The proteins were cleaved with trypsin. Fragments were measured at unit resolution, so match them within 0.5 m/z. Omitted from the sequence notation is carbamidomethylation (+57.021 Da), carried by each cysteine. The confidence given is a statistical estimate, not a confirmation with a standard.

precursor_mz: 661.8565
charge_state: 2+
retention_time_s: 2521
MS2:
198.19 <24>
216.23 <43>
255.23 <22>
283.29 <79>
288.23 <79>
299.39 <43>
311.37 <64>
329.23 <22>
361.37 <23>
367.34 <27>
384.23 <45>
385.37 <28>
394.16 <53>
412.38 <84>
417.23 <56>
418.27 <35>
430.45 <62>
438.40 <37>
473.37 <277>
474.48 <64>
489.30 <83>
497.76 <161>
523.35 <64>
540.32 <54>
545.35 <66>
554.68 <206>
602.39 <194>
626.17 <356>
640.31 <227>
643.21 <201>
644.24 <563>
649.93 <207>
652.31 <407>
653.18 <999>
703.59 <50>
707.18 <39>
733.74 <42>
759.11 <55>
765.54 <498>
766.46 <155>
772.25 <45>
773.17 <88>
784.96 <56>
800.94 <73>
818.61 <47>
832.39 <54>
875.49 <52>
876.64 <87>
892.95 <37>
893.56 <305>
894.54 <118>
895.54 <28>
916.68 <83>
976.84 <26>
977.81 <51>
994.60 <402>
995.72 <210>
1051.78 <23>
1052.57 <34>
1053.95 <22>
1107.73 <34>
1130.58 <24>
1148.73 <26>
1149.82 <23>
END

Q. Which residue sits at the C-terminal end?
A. Arginine, written R.

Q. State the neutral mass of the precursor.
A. Take the m/z, subtract 1.00728, multiply what remains by 2, and you get 1321.698 Da.

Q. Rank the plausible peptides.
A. GGTLTQYEGKLR
Estimated confidence: 0.99
Could also be: none

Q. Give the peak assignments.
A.
y_2: 288.23
y_4: 473.37
y_5: 602.39
y_6: 765.54
y_7: 893.56
y_8: 994.60
y_8 2+: 497.76
y_9: 1107.73
y_9 2+: 554.68
b_3: 216.23
b_4: 329.23
b_11: 1148.73
y_7-H2O: 875.49
b_3-H2O: 198.19
b_5-H2O: 412.38
b_6-H2O: 540.32
b_8-H2O: 832.39
b_11-H2O: 1130.58
prec-H2O 2+: 653.18
y_4 M+1: 474.48
y_6 M+1: 766.46
y_7 M+1: 894.54
y_8 M+1: 995.72
b_11 M+1: 1149.82

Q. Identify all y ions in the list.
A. y2, y4, y5, y6, y7, y8 and y9.